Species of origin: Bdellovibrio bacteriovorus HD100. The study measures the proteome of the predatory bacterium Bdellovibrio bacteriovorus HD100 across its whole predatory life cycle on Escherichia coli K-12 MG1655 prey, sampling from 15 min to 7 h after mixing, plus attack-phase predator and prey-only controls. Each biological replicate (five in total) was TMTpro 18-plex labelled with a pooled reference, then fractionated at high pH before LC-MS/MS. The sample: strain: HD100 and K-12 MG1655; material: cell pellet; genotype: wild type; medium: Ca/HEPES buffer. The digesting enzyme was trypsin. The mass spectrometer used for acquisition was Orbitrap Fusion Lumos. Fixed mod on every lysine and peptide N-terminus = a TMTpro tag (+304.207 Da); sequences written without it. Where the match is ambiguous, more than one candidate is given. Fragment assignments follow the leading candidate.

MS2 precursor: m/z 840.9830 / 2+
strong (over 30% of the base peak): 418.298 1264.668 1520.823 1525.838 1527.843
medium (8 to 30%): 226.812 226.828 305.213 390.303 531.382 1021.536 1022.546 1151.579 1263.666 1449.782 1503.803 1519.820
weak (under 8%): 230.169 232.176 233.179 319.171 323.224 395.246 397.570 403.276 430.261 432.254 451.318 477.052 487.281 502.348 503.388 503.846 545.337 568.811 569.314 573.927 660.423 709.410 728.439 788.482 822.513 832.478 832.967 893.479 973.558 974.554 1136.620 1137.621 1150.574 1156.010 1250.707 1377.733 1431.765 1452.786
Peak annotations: 319.171 y3 +SGR, 432.254 y4 +L, 545.337 y5 +I, 893.479 y8 +ANY, 1021.536 y9 +Q, 1150.574 y10 +E, 1263.666 y11 +L, 418.298 b1 +I, 531.382 b2 +L, 660.423 b3 +E, 788.482 b4 +Q, 973.558 b6 +AN, 1136.620 b7 +Y, 390.303 a1, 503.388 a2, 305.213 intact tag, 974.554 b6+i, 1137.621 b7+i
Peptide: ILEQANYILSGR - almost certain, 99%
Chemical formula: C69[13C]7H126N18[15N]2O22
Mass error: -1.0 ppm
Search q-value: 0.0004
Organism: Bdellovibrio bacteriovorus